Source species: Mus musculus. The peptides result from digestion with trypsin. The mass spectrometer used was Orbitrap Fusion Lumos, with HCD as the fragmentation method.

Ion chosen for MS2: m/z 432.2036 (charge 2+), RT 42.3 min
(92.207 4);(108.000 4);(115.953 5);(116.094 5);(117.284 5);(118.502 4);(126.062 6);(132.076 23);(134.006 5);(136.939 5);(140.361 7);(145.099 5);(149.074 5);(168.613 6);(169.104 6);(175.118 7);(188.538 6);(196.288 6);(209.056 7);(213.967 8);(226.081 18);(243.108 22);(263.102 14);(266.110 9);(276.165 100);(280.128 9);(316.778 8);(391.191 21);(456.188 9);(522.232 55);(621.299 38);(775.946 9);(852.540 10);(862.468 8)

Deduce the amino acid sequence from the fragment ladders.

The precursor's neutral mass is 862.393 Da, given m/z 432.2036 and charge 2+.

In the y series, reading runs from the C-terminus and begins at water plus a proton (19.018):
y1 175.118: +156.100 = R
y2 276.165: +101.047 = T
y3 391.191: +115.026 = D
y4 522.232: +131.041 = M
y5 621.299: +99.067 = V
From the final y ion to the full peptide (MH+): 242.10 = a gap that may be N + Q (this step gives no order)

Partial sequence: (242.10 Da)VMDTR.

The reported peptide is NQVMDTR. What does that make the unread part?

- NQ: calculated 242.102, observed 242.10
The peptide's calculated mass is 862.397 Da.

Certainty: confident, 99%
Fragment assignments:
175.118  y1+
226.081  b2-NH3+
243.108  b2+
276.165  y2+
391.191  y3+
456.188  b4-NH3+
522.232  y4+
621.299  y5+